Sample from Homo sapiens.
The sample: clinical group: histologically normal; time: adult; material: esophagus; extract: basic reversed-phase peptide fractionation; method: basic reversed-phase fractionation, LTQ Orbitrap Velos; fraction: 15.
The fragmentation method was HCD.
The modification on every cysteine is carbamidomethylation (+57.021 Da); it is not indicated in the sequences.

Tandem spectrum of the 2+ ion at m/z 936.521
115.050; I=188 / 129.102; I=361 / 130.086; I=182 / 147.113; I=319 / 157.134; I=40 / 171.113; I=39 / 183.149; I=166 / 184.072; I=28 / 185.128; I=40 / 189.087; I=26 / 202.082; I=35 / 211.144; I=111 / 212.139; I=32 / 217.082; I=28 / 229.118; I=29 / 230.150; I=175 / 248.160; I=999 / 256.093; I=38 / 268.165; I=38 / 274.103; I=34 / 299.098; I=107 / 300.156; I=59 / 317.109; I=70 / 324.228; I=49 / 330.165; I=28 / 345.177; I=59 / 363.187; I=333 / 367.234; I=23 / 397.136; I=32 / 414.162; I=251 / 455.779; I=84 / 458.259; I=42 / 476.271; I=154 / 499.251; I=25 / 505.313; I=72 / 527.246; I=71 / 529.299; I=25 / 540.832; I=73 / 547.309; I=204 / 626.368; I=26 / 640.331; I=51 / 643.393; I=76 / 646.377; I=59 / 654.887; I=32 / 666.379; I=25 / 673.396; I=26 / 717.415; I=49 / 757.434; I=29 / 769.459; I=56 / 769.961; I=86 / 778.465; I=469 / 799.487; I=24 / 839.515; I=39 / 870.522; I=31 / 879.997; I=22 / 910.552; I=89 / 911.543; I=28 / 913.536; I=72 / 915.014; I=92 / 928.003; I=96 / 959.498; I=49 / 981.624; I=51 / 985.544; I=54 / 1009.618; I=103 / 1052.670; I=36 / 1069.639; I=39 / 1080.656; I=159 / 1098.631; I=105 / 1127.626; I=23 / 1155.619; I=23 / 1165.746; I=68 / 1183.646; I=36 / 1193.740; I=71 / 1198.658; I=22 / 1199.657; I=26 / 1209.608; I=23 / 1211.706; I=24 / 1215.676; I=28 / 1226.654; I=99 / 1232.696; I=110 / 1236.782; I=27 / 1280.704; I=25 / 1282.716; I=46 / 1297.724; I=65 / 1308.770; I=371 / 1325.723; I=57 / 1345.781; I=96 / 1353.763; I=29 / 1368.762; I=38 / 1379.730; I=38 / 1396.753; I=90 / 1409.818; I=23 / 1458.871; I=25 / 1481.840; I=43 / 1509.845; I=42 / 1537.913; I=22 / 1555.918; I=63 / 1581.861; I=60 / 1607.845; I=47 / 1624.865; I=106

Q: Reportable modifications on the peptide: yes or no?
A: Affirmative: carbamylation on the N-terminus.

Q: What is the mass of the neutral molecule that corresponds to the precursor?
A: Mass (neutral) 1871.027 Da, computed as (m/z − 1.00728) × 2.

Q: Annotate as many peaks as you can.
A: 248.16 = y2; 778.47 = y14++; 129.10 = y1-H2O; 363.19 = y3; 147.11 = y1; 414.16 = b4; 547.31 = y5; 115.05 = b1; 130.09 = y1-NH3; 230.15 = y2-H2O; 183.15 = internal-PI-CO; 476.27 = y4; 211.14 = internal-PI; 1232.70 = y11; 299.10 = b3-H2O; 1624.87 = b15; 1226.65 = b11; 928.00 = precursor-NH3++; 1345.78 = y12; 1396.75 = b13; 769.96 = y14-H2O++ 13C; 643.39 = internal-PILYR; 913.54 = y9; 527.25 = b5; 317.11 = b3; 1297.72 = a12; 1555.92 = y14; 646.38 = y6; 300.16 = internal-ALD; 345.18 = y3-H2O; 1325.72 = b12; 769.46 = y14-H2O++; 640.33 = b6; 324.23 = internal-PIL; 717.42 = y7; 959.50 = b8; 1607.85 = b15-NH3; 1481.84 = a14; 1509.85 = b14; 458.26 = y4-H2O; 185.13 = internal-AL; 157.13 = internal-AL-CO; 1069.64 = y10; 171.11 = internal-VA; 1368.76 = a13; 268.17 = internal-PVA; 1379.73 = b13-NH3; 202.08 = b2; 229.12 = internal-LD; 184.07 = b2-H2O; 217.08 = internal-DT; 1215.68 = y11-NH3; 330.17 = internal-LDT; 189.09 = internal-DT-CO; 1199.66 = a11 13C; 673.40 = y12++; 499.25 = a5; 1458.87 = y13; 529.30 = y5-H2O; 367.23 = internal-PVAV; 1155.62 = b10; 1127.63 = a10; 1198.66 = a11; 1537.91 = y14-H2O

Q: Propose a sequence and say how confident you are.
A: [+43.0058]-ASDPILYRPVAVALDTK
P(correct): 99%
Other possibilities: none

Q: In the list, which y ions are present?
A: y1, y2, y3, y4, y5, y6, y7, y9, y10, y11, y12, y13 and y14.

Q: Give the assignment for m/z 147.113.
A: m/z 147.113 corresponds to y1, i.e. the last residue (K), charge 1+.

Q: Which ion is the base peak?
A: The peak at m/z 248.160 comes from y2, that is, the last 2 residues (TK), charge 1+.